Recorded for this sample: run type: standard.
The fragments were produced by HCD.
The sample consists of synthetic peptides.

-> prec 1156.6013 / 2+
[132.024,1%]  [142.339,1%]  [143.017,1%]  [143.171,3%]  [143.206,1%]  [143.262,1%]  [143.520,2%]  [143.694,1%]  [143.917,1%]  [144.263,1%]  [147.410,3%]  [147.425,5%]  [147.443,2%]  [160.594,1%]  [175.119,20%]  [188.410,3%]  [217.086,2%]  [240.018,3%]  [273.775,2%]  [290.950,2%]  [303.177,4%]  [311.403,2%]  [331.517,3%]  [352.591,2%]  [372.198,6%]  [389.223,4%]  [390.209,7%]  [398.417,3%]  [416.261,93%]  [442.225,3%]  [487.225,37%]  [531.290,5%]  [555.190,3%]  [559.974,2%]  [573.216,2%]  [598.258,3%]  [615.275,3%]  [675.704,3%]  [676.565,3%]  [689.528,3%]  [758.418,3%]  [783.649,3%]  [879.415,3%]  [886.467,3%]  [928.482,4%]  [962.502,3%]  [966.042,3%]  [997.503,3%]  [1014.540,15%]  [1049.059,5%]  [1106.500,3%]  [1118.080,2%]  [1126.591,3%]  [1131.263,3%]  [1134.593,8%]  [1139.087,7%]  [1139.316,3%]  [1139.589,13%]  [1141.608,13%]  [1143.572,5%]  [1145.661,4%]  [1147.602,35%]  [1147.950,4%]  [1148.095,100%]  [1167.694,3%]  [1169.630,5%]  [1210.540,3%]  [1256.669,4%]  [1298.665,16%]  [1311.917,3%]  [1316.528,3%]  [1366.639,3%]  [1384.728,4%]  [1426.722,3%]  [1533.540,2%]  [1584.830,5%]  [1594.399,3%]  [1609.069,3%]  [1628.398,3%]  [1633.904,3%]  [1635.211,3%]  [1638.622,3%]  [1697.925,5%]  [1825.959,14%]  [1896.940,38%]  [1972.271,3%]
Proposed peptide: SQRDQLSLQLEQQQVDLQR
Match confidence: 99%
Modified residues: none
Elemental formula: C95H162N32O35
Calculated monoisotopic mass: 2311.1880 Da
Precursor error: +0.0 ppm
Explained intensity: 71%
Bond coverage: 15 of 18
What each peak is: y1 = 175.119; y2 = 303.177; b3 = 372.198; y3 = 416.261; b4 = 487.225; y4 = 531.290; b5-17 = 598.258; b5 = 615.275; y6 = 758.418; y7 = 886.467; b8 = 928.482; y16-17^2 = 962.502; y8-17 = 997.503; y8 = 1014.540; y17^2 = 1049.059; y9 = 1143.572; precursor-18^2 = 1147.602; precursor-17^2 = 1148.095; b10 = 1169.630; y10 = 1256.669; b11 = 1298.665; y11 = 1384.728; b12 = 1426.722; y13 = 1584.830; y14 = 1697.925; y15 = 1825.959; b16 = 1896.940